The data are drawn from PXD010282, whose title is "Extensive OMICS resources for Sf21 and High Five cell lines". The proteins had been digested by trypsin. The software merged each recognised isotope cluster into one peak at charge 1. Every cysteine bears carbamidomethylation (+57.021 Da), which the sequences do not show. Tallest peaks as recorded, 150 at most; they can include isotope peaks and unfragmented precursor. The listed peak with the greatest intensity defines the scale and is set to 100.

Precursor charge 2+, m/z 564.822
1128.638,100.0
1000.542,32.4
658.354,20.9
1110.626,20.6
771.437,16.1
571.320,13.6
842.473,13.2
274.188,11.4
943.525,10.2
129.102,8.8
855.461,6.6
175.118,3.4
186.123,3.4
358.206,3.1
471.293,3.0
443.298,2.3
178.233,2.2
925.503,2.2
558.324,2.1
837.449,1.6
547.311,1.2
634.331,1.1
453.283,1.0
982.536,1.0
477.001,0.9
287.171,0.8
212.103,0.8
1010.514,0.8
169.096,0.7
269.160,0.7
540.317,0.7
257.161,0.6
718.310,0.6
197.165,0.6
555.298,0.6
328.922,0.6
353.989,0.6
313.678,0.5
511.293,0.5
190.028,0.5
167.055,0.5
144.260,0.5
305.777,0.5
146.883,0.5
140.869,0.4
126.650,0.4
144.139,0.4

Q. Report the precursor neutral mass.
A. 1127.629 Da, calculated as (m/z − 1.00728) × 2.

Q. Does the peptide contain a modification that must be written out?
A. No, none.

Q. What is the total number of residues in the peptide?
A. Residue count: 11.

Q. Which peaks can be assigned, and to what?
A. 1128.638 p, 1000.542 y10, 658.354 y6, 771.437 y7, 571.320 y5, 842.473 y8, 274.188 y2, 943.525 y9, 855.461 b9, 175.118 y1, 186.123 b2, 358.206 b4, 471.293 b5, 443.298 a5, 925.503 y9-18, 558.324 b6, 837.449 b9-18, 453.283 b5-18, 982.536 y10-18, 287.171 b3, 169.096 b2-17, 269.160 b3-18, 540.317 b6-18, 257.161 y2-17

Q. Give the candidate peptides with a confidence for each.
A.
1. KGTALSPAEVR: 99%

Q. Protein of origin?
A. Eukaryotic translation initiation factor 2D (LOC113502877, A0A7E5WI95, Trichoplusia ni), residues 424 to 434.

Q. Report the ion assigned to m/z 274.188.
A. The ion at m/z 274.188 is y2, corresponding to the last 2 residues (VR), charge 1+.